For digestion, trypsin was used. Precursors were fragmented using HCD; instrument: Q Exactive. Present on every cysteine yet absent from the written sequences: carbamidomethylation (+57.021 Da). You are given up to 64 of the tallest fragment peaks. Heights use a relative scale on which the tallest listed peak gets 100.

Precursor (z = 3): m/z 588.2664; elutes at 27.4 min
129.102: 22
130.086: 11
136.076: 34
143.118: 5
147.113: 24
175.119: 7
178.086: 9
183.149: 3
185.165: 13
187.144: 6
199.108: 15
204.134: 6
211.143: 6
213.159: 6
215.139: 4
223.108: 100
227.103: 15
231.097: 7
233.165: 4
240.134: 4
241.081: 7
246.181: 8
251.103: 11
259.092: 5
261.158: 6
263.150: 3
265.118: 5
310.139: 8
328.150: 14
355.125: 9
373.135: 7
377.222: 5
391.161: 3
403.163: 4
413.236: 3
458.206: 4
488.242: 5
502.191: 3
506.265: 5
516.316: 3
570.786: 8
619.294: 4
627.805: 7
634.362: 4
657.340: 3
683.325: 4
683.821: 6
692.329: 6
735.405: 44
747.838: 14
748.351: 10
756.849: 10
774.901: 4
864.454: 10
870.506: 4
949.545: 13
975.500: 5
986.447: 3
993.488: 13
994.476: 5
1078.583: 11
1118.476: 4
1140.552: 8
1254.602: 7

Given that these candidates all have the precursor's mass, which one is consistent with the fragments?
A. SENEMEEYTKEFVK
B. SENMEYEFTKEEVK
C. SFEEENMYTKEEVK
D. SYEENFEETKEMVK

SYEENFEETKEMVK, choice D.

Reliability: 99%
Ions assigned:
  147.11 y1 +K
  246.18 y2 +V
  377.22 y3 +M
  506.27 y4 +E
  634.36 y5 +K
  735.41 y6 +T
  864.45 y7 +E
  993.49 y8 +E
  1140.55 y9 +F
  570.79 y9++
  1254.60 y10 +N
  627.81 y10++
  692.33 y11++ +E
  756.85 y12++ +E
  251.10 b2 +SY
  129.10 y1-H2O
  130.09 y1-NH3
  488.24 y8-H2O++
  619.29 y10-NH3++
  683.33 y11-H2O++
  683.82 y11-NH3++
  747.84 y12-H2O++
  223.11 a2
  231.10 int. ET
  241.08 int. EE-H2O
  259.09 int. EE
  355.13 int. EEN-H2O
  373.14 int. EEN
  391.16 int. ENF
  136.08 Imm-Y